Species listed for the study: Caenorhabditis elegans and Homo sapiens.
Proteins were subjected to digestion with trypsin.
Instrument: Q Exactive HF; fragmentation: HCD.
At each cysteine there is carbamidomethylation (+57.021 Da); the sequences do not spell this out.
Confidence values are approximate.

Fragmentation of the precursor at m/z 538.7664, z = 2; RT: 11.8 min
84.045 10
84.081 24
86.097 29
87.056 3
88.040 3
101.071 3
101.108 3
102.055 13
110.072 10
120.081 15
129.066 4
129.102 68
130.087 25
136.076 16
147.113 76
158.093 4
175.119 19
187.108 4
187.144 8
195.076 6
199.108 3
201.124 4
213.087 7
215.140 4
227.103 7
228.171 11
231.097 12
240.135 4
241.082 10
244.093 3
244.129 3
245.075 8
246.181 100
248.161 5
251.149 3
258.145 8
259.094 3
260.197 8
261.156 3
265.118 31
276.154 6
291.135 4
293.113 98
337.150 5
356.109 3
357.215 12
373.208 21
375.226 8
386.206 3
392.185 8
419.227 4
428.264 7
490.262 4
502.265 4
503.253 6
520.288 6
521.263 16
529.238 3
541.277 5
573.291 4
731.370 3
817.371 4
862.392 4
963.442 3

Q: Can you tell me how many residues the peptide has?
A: 10 residues in total.

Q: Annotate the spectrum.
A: 147.113 -> y1, 261.156 -> y2, 419.227 -> y4, 490.262 -> y5, 862.392 -> y8, 963.442 -> y9, 215.140 -> b2, 129.102 -> y1-18, 130.087 -> y1-17, 244.129 -> y2-17, 187.144 -> a2, 84.045 -> immonium E-18, 84.081 -> immonium K-17, 86.097 -> immonium L/I, 87.056 -> immonium N, 101.108 -> immonium K, 102.055 -> immonium E

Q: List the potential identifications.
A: ITNEEASANK 99%

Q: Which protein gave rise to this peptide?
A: Microtubule-actin cross-linking factor 1 (vab-10, A0A1N7SYP3, Caenorhabditis elegans), residues 3476 to 3485; the same sequence is also encoded elsewhere (other genes: 1).

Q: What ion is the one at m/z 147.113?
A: Assignment for m/z 147.113: y1, i.e. the last residue (K), charge 1+.

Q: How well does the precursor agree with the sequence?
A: Theoretical m/z 538.7646; mass error +3.4 ppm.